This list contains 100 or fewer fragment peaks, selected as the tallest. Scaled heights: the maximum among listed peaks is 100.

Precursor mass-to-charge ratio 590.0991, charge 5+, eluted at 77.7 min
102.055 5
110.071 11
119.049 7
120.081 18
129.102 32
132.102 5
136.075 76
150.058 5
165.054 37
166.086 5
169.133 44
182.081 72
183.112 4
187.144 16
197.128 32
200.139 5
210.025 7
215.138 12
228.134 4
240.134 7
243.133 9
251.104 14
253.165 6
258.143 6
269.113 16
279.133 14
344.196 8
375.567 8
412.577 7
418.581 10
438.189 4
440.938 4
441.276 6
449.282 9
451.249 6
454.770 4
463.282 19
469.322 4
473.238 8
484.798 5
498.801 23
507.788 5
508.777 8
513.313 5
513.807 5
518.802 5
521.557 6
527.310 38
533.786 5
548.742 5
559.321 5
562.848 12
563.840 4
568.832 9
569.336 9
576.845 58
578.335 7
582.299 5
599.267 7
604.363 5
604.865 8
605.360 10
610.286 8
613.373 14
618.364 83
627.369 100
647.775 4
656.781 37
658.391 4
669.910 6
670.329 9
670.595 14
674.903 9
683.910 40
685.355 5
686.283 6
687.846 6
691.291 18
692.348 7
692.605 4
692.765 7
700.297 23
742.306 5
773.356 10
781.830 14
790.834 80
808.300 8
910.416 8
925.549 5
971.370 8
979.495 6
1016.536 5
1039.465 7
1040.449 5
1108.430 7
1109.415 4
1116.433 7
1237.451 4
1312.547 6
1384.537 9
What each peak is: imm. E 102.055; imm. H 110.071; imm. F 120.081; imm. Y 136.075; int. PV-CO 169.133; y1 182.081; int. TL-CO 187.144; int. PV 197.128; int. AK 200.139; int. TL 215.138; int. VAG 228.134; int. GVT-H2O 240.134; y2-H2O 251.104; b2-NH3 253.165; int. GVT 258.143; y2 269.113; int. PVF 344.196; b12^3+ 418.581; int. HYH 438.189; b8-NH3^2+ 454.770; b8^2+ 463.282; b4 469.322; int. PVFE 473.238; b9^2+ 498.801; b10-NH3^2+ 518.802; b10^2+ 527.310; b11^2+ 576.845; b12-H2O^2+ 618.364; b12^2+ 627.369; b13-H2O^2+ 674.903; b13^2+ 683.910; y12^2+ 742.306; int. PVFEHY 773.356; y13-H2O^2+ 781.830; y13^2+ 790.834; y7 808.300; b8 925.549; y8 971.370; y9 1108.430; y11 1384.537
Putative peptide: IRAKKDNVAGVTLPVFEHYHEGTDSY [99%]
Chemical formula: C132H200N36O41
Monoisotopic mass: 2945.4672 Da
Error: -2.7 ppm
Explained intensity: 64%
Backbone bonds with an ion: 14 of 25
Observed mass: 2945.459 Da
Peptide ends: one end was not made by the enzyme
Order not shown by the fragments: I1-K4, K5-V8, F16-E17, H20-D24

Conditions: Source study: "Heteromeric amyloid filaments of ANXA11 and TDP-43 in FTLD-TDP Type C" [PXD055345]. The sample material stems from Homo sapiens. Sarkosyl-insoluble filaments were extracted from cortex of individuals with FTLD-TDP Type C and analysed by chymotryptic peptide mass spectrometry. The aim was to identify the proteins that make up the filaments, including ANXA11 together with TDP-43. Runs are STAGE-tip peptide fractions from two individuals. Sample details: material: prefrontal cortex, sarkosyl-insoluble filament extract; clinical group: FTLD-TDP type C; extract: sarkosyl-insoluble, chymotrypsin digest; fraction: 1. Digestion: chymotrypsin. These are HCD spectra acquired on Q Exactive Plus.